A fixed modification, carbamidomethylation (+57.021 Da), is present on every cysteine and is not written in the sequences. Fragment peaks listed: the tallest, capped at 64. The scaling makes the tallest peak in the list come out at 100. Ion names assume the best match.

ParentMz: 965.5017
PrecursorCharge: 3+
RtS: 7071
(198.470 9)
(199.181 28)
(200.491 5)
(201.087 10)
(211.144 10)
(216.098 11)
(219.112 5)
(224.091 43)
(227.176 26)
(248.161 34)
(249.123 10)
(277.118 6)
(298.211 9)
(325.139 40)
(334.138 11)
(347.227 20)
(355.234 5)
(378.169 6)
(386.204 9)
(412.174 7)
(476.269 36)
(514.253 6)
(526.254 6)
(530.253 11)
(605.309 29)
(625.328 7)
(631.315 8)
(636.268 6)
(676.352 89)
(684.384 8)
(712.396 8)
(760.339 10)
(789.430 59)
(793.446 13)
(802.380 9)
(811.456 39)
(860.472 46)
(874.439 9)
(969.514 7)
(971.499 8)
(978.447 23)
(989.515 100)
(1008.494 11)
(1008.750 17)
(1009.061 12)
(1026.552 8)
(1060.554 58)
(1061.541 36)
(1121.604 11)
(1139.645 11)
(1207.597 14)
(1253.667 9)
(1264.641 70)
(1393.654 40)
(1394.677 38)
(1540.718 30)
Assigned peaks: [(989.515, "y(9)"), (676.352, "y(6)"), (1264.641, "y(12)"), (789.430, "y(7)"), (1060.554, "y(10)"), (860.472, "y(8)"), (811.456, "b(9)"), (476.269, "y(4)"), (248.161, "y(2)"), (605.309, "y(5)"), (199.181, "a(2)"), (227.176, "b(2)"), (347.227, "y(3)"), (1207.597, "y(11)"), (793.446, "b(9)-H2O"), (216.098, "int. NT"), (1139.645, "b(13)"), (334.138, "int. FEG"), (201.087, "int. AE"), (249.123, "int. TF"), (1253.667, "b(14)"), (298.211, "b(3)"), (386.204, "int. TGIN"), (712.396, "b(8)"), (1026.552, "b(12)"), (971.499, "y(9)-H2O"), (277.118, "int. FE"), (219.112, "int. FA")]
Best hit: LLAQGGTAVGTGINTFEGFAEAIAEEVTK
Posterior probability: 0.99
Could also be: none in contention
Modifications: none; Molecular formula: C128H204N32O44; Theoretical neutral mass: 2893.4709 Da; Precursor mass error: +4.3 ppm; Matched intensity: 64%; Residues the ladder does not order: Q4-A8, G10-G12, T15-E17, T28-K29

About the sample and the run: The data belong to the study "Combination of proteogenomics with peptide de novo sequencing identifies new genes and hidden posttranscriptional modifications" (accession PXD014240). In terms of species, the sample is from Sordaria macrospora. Recorded for this sample: strain: R19027 (wild type); genotype: wild type; genome: PRJNA391581; material: mycelium; time: 7 days; medium: BMM liquid medium; method: trypsin digestion, pH 8. Proteolytic enzyme: trypsin.